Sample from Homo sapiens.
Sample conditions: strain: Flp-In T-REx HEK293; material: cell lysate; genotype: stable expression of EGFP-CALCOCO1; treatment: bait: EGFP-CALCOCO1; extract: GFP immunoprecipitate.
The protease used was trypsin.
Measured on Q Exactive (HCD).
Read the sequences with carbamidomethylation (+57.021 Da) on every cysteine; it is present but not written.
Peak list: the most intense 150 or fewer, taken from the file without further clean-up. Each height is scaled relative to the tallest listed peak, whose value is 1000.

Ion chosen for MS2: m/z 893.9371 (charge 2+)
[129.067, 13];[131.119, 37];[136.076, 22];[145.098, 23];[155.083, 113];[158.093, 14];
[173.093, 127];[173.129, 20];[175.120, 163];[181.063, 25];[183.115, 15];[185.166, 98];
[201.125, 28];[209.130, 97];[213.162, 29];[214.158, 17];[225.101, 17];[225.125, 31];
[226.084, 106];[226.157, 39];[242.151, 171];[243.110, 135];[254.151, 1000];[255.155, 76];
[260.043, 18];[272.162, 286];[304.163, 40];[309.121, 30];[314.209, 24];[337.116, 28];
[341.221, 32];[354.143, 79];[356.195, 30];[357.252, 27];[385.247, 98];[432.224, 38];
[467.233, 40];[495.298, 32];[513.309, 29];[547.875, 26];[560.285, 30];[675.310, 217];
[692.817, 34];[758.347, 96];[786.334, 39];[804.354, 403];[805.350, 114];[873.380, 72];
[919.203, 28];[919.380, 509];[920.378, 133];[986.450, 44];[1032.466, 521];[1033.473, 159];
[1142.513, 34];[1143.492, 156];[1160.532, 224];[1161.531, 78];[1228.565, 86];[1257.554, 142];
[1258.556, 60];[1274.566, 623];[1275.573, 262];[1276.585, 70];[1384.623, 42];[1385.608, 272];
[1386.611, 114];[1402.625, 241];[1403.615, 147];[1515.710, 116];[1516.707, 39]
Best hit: ATVLQNQLDES[Formyl]QQER
Probability: 0.90
Other contenders: none
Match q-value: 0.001
Peaks accounted for: 175.120 [y1], 304.163 [y2], 432.224 [y3], 560.285 [y4], 675.310 [y5], 804.354 [y6], 919.380 [y7], 1032.466 [y8], 1160.532 [y9], 1274.566 [y10], 1402.625 [y11], 1515.710 [y12], 173.093 [b2], 272.162 [b3], 385.247 [b4], 513.309 [b5], 158.093 [y1-NH3], 786.334 [y6-H2O], 1142.513 [y9-H2O], 1143.492 [y9-NH3], 1257.554 [y10-NH3], 1384.623 [y11-H2O], 1385.608 [y11-NH3], 692.817 [y11-H2O++], 155.083 [b2-H2O], 254.151 [b3-H2O], 495.298 [b5-H2O], 145.098 [a2], 357.252 [a4], 173.129 [int. TV-CO], 183.115 [int. TV-H2O], 185.166 [int. VL-CO], 201.125 [int. TV], 213.162 [int. VL], 214.158 [int. LQ-CO], 242.151 [int. LQ], 243.110 [int. QN], 314.209 [int. TVL], 341.221 [int. VLQ], 356.195 [int. LQN], 255.155 [b3-H2O iso1], 805.350 [y6 iso1], 920.378 [y7 iso1], 1033.473 [y8 iso1], 1161.531 [y9 iso1], 1258.556 [y10-NH3 iso1], 1275.573 [y10 iso1], 1276.585 [y10 iso2], 1386.611 [y11-NH3 iso1], 1516.707 [y12 iso1]